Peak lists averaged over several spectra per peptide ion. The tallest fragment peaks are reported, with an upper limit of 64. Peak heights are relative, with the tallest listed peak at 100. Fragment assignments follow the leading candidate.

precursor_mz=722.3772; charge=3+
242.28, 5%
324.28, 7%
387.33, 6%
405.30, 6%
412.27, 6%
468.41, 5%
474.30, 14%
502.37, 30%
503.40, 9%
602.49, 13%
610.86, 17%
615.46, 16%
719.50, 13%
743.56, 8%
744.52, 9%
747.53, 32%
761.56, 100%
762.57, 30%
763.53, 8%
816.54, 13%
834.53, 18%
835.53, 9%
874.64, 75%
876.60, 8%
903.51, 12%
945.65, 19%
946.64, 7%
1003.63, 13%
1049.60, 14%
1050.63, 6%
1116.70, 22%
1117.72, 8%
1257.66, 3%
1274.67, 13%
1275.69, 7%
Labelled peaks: 242.28 (y(2)-H2O) | 405.30 (b(3)-H2O) | 610.86 (b(11)++) | 719.50 (a(6)) | 743.56 (y(6)-H2O) | 744.52 (y(6)-NH3) | 747.53 (b(6)) | 761.56 (y(6)) | 762.57 (y(6) isotope) | 816.54 (b(7)-H2O) | 834.53 (b(7)) | 835.53 (b(7) isotope) | 874.64 (y(7)) | 903.51 (b(8)-H2O) | 945.65 (y(8)) | 946.64 (y(8) isotope) | 1049.60 (b(9)) | 1050.63 (b(9) isotope) | 1116.70 (y(10)) | 1117.72 (y(10) isotope) | 1274.67 (b(12)-NH3) | 1275.69 (b(12)-NH3 isotope)
Best candidate: VWHPNISSQNGAIC(+57.02)LDILK
Reliability: 90%
Runners-up: -
Intensity explained: 76%

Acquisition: Source species: Zea mays. Tandem mass spectra were obtained by HCD. MS2 resolution: low (0.5 m/z tolerance).